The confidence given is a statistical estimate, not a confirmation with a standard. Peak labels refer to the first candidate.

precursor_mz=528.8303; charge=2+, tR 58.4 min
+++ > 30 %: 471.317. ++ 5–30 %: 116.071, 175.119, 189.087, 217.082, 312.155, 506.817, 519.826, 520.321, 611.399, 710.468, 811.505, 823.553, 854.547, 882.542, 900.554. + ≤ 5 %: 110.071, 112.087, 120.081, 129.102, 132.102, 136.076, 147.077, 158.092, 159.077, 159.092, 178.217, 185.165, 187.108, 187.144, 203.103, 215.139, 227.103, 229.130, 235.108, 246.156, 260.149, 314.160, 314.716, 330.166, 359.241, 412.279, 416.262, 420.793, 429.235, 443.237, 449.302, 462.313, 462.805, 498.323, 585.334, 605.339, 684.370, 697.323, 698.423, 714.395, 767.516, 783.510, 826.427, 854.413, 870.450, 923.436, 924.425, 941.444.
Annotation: 112.09 (immonium R-NH3) | 158.09 (y(1)-NH3) | 175.12 (y(1)) | 187.14 (int. TL-CO) | 189.09 (a(2)) | 215.14 (int. TL) | 217.08 (b(2)) | 229.13 (y(2)-NH3) | 246.16 (y(2)) | 312.16 (b(3)-H2O) | 314.72 (y(5)++) | 330.17 (b(3)) | 359.24 (y(3)) | 412.28 (y(7)-NH3++) | 420.79 (y(7)++) | 429.24 (b(4)) | 462.31 (y(8)-H2O++) | 462.81 (y(8)-NH3++) | 471.32 (y(8)++) | 519.83 (p-H2O++) | 520.32 (p-NH3++) | 585.33 (b(5)) | 611.40 (y(5)-NH3) | 698.42 (b(6)) | 710.47 (y(6)-NH3) | 783.51 (a(7)) | 811.51 (b(7)) | 823.55 (y(7)-NH3) | 854.55 (a(8)) | 882.54 (b(8))
Putative IDs: {"DTLVRILAR": 0.99}
PTMs: none | Elemental formula: C46H85N15O13 | Mass error: +0.9 ppm | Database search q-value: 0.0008

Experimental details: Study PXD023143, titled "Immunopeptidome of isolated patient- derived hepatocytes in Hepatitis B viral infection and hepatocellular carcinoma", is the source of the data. Sample organism: Homo sapiens. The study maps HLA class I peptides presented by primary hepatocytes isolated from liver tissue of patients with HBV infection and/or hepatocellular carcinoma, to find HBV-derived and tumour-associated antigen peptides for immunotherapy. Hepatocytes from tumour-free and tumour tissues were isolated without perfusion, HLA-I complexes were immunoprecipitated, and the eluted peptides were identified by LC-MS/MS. Experimental condition: extract: HLA-I bound peptides (immunoprecipitation). No protease digestion was performed before the peptides were measured. Instrument used: Orbitrap Fusion Lumos. Fragmentation used: HCD.